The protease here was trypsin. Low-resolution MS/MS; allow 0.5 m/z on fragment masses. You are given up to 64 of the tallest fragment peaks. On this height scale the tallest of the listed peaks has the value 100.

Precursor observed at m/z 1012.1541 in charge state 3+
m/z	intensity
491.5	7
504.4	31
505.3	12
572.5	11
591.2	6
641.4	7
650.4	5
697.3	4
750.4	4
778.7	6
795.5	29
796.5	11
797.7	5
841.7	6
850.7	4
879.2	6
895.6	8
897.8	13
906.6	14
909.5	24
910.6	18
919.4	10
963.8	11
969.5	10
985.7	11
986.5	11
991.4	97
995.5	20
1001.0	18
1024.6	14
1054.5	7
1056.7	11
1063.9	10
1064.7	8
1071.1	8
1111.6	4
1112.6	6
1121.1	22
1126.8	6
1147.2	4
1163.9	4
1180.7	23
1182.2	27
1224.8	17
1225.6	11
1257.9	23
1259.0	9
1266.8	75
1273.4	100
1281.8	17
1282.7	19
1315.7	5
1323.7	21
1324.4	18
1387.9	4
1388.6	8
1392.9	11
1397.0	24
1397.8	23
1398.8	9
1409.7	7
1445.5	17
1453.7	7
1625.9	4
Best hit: NKM(+15.99)TPSGYTLDQC(+57.02)IQTGVDNPGHPFIK (confident)
Elemental formula: C131H204N36O43S2
Monoisotopic mass: 3033.4324 Da
Precursor error: +2.6 ppm
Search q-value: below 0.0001
Measured neutral mass: 3033.440 Da
Interpreted peaks: 491.5: b4 | 504.4: y4 | 505.3: y4 isotope | 641.4: y5 | 795.5: y7 | 796.5: y7 isotope | 895.6: b8 | 909.5: y8 | 910.6: y8 isotope | 963.8: y17 2+ or b26 3+ | 1024.6: y9 | 1054.5: b19-H2O 2+ | 1063.9: b19 2+ | 1111.6: b20-H2O 2+ | 1180.7: y11 | 1281.8: y12 | 1397.0: y25 2+ | 1409.7: y13 | 1625.9: b14